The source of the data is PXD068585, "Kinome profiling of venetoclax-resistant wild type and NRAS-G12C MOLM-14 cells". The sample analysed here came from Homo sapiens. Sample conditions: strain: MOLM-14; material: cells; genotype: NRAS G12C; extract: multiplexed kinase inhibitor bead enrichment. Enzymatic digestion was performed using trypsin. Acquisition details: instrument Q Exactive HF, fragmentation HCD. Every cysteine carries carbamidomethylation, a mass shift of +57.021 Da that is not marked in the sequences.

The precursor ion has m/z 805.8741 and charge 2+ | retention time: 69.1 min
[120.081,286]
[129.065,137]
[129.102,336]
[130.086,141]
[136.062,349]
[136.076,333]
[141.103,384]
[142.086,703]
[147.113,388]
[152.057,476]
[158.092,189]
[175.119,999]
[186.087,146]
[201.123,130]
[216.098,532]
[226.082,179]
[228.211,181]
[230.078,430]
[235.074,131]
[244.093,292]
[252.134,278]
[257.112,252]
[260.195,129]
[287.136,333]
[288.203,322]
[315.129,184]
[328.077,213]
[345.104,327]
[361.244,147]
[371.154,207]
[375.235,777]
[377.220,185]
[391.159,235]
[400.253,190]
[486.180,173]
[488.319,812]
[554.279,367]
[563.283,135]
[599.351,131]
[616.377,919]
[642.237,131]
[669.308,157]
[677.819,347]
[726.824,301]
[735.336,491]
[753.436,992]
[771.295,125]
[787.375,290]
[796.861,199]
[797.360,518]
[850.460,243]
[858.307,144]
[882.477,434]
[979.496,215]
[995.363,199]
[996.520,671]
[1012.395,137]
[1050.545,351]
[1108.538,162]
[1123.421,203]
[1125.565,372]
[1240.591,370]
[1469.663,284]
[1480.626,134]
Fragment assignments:
y1 +R 175.119
y2 +L 288.203
y3 +S 375.235
y4 +L 488.319
y5 +Q 616.377
y6 +H 753.436
y6^2 377.220
y7 +E 882.477
y8 +N 996.520
y9 +E 1125.565
y9^2 563.283
y10 +D 1240.591
y11^2 +N 677.819
y12 +D 1469.663
y12^2 735.336
b1 +(+42.01)-V 142.086
b2 +D 257.112
b3 +N 371.154
b4 +D 486.180
b7 +ENE 858.307
b8 +H 995.363
b9 +Q 1123.421
y1-NH3 158.092
y5-NH3 599.351
y8-NH3 979.496
y9-NH3 1108.538
y9-H2O^2 554.279
y11-NH3^2 669.308
y12-NH3^2 726.824
parent-H2O^2 796.861
parent-NH3^2 797.360
internal LS 201.123
internal EN-CO 216.098
internal EN-H2O 226.082
internal DN 230.078
internal EN 244.093
internal DND 345.104
Best candidate: (+42.01)-VDNDENEHQLSLR
Match confidence: highly likely, 90%
Chemical formula: C65H103N21O27 | Theoretical neutral mass: 1609.7332 Da | Error: +0.3 ppm | Bonds covered: 12 of 12 | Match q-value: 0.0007 | Taxon: Homo sapiens | Observed mass: 1609.734 Da